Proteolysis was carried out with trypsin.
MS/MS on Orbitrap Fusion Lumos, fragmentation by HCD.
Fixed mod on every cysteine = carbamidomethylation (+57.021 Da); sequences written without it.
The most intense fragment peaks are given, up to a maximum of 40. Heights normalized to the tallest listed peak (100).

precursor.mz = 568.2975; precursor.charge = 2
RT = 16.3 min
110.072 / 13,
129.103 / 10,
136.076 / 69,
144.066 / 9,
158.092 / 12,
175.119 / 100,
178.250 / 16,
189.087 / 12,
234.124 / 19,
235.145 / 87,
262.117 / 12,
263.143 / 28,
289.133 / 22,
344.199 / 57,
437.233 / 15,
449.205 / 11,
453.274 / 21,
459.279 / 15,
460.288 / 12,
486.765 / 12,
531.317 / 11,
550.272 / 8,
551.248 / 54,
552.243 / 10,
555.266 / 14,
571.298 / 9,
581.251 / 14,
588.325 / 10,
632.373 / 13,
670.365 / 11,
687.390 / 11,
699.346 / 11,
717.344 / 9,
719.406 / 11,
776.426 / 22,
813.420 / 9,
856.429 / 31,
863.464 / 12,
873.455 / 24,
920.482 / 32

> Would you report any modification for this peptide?
Nope.

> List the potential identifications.
1. YVADVEAGRR [firm]

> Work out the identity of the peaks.
175.119 [y1]; 235.145 [a2]; 136.076 [imm. Y]; 344.199 [y6^2]; 856.429 [y8-17]; 263.143 [b2]; 873.455 [y8]; 437.233 [y8^2]; 459.279 [y4]; 486.765 [y9^2]; 158.092 [y1-17]; 449.205 [b4]; 670.365 [y6-17]; 687.390 [y6]; 588.325 [y5]; 571.298 [y5-17]
Probably mixed in: DTGSGSTATIAR/2 at m/z 568.78, with 460.288 [y4]; 632.373 [y6]; 719.406 [y7]; 776.426 [y8]; 863.464 [y9]; 920.482 [y10]